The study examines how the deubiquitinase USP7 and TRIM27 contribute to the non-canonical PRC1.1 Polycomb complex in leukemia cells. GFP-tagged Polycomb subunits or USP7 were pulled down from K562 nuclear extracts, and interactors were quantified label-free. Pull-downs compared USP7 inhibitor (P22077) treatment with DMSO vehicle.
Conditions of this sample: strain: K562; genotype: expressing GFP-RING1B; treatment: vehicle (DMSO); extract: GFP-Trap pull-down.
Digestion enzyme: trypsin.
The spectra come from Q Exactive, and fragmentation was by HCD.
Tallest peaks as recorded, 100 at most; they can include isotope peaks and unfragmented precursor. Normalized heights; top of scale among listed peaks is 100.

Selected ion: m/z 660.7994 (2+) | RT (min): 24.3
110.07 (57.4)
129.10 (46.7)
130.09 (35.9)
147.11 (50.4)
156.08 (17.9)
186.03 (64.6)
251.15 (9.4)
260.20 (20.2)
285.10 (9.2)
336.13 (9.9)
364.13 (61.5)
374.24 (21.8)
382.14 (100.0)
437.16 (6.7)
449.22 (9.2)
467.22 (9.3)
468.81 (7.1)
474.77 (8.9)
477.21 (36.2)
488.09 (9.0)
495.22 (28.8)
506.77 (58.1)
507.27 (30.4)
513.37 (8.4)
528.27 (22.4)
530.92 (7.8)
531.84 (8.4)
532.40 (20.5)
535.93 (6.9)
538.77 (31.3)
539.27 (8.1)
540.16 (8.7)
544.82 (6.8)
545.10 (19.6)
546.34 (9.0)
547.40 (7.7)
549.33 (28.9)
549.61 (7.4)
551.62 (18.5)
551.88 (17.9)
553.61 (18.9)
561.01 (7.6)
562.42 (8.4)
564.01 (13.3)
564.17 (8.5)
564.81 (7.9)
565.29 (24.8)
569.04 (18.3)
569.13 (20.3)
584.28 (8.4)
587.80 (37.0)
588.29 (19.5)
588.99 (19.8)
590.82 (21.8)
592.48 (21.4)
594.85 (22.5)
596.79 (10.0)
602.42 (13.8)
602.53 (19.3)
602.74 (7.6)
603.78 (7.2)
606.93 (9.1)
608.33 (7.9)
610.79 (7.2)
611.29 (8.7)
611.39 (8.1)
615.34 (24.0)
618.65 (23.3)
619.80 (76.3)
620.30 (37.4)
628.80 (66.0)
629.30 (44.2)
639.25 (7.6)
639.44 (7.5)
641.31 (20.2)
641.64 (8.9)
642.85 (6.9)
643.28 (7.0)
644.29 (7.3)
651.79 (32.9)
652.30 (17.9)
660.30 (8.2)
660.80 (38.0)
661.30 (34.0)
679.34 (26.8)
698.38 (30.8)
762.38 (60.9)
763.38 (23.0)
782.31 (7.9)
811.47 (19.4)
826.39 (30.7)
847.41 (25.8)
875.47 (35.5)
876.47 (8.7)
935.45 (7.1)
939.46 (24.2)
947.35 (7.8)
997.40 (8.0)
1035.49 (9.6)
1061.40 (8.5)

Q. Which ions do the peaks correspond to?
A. y1 +K at 147.11, y2 +I at 260.20, y3 +N at 374.24, y6 +SAM(ox) at 679.34, y7 +M(ox) at 826.39, y8 +L at 939.46, y9 2+ +H at 538.77, b3 +EDH at 382.14, b4 +L at 495.22, b8 at 947.35, b9 +N at 1061.40, y1-H2O at 129.10, y1-NH3 at 130.09, y6-CH4SO at 615.34, y7-CH4SO at 762.38, y8-CH4SO at 875.47, y9-CH4SO 2+ at 506.77, b3-H2O at 364.13, b4-H2O at 477.21, b7-H2O at 782.31, b9-CH4SO at 997.40, a4 at 467.22, p-CH4SO 2+ at 628.80, p-H2O 2+ at 651.79, immonium H at 110.07, y9-CH4SO 2+ iso1 at 507.27, y9 2+ iso1 at 539.27, p-CH4SO 2+ iso1 at 629.30, p-H2O 2+ iso1 at 652.30

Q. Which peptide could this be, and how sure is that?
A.
1) EDHLM(ox)SAM(ox)NIK (0.99)

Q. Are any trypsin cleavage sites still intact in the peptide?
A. Zero missed sites.

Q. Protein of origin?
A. Polyhomeotic-like protein 2 (PHC2, Q8IXK0), residues 831 to 841; number of other genes with the same peptide: 1.

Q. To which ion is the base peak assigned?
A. m/z 382.14: b3, the first 3 residues (EDH), charge 1+.

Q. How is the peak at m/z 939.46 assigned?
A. m/z 939.46 = y8; the last 8 residues (LMSAMNIK), charge 1+.